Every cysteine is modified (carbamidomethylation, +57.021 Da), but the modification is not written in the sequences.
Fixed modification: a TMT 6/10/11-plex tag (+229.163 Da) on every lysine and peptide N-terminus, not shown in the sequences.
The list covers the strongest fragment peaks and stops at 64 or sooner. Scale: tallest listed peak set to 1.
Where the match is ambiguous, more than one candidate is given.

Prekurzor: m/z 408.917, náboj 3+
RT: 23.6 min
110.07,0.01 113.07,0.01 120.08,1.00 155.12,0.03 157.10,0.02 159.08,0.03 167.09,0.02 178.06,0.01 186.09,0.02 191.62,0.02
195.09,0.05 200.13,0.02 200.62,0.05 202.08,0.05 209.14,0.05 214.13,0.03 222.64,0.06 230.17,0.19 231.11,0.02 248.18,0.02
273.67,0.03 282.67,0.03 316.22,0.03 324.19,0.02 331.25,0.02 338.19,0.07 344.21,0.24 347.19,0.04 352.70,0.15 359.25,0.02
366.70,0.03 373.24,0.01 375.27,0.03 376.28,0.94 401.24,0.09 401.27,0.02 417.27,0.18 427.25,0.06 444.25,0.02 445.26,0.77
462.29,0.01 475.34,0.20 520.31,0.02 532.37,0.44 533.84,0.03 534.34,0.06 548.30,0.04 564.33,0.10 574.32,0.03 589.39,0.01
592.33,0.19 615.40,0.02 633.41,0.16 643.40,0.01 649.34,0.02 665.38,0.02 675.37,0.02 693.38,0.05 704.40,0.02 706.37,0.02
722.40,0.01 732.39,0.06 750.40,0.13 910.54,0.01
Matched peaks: 376.28 [y1], 475.34 [y2], 532.37 [y3], 633.41 [y4], 344.21 [b1], 445.26 [b2], 592.33 [b3], 693.38 [b4], 750.40 [b5], 359.25 [y1-NH3], 615.40 [y4-H2O], 427.25 [b2-H2O], 574.32 [b3-H2O], 675.37 [b4-H2O], 732.39 [b5-H2O], 316.22 [a1], 417.27 [a2], 564.33 [a3], 665.38 [a4], 722.40 [a5], 157.10 [int. GV], 159.08 [int. TG], 120.08 [imm(F)], 230.17 [tag ion]
Match: NTFTGVK
Certainty: confident, 99%
Calculated monoisotopic mass: 1223.7280 Da
Share of listed intensity explained: 79%
Backbone bonds with an ion: 6 of 6
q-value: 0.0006
Measured neutral mass: 1223.729 Da
Residues the ladder does not order: none

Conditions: Species: Chryseobacterium sp. P567. Sample details: strain: WX1; material: cells; time: 24 h; medium: doxycycline degradation medium. The digesting enzyme was trypsin. These are HCD spectra acquired on Orbitrap Exploris 480.